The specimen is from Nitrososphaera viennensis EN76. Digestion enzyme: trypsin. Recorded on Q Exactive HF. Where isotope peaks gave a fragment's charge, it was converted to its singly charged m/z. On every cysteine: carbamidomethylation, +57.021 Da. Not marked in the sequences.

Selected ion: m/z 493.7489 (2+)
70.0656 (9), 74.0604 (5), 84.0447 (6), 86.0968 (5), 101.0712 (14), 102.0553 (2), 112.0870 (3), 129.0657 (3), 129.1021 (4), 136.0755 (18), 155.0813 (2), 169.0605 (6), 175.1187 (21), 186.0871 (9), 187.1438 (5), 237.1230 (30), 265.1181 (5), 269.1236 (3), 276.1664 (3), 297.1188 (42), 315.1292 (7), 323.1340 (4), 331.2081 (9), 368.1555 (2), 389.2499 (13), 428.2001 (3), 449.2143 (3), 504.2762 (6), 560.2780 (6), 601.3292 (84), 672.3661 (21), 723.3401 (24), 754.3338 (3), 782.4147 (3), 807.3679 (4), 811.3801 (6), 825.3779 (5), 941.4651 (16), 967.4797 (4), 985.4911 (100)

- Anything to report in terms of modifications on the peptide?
  No.

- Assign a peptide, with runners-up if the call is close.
  1) EGQAPDLTR | 0.99

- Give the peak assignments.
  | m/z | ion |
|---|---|
| 70.0656 | immonium P |
| 74.0604 | immonium T |
| 84.0447 | immonium E-H2O |
| 86.0968 | immonium L/I |
| 101.0712 | immonium Q |
| 102.0553 | a1 |
| 112.0870 | immonium R-NH3 |
| 169.0605 | b2-H2O |
| 175.1187 | y1 |
| 186.0871 | int GQ |
| 276.1664 | y2 |
| 297.1188 | b3-H2O |
| 315.1292 | b3 |
| 368.1555 | b4-H2O |
| 389.2499 | y3 |
| 504.2762 | y4 |
| 601.3292 | y5 |
| 672.3661 | y6 |
| 782.4147 | y7-H2O |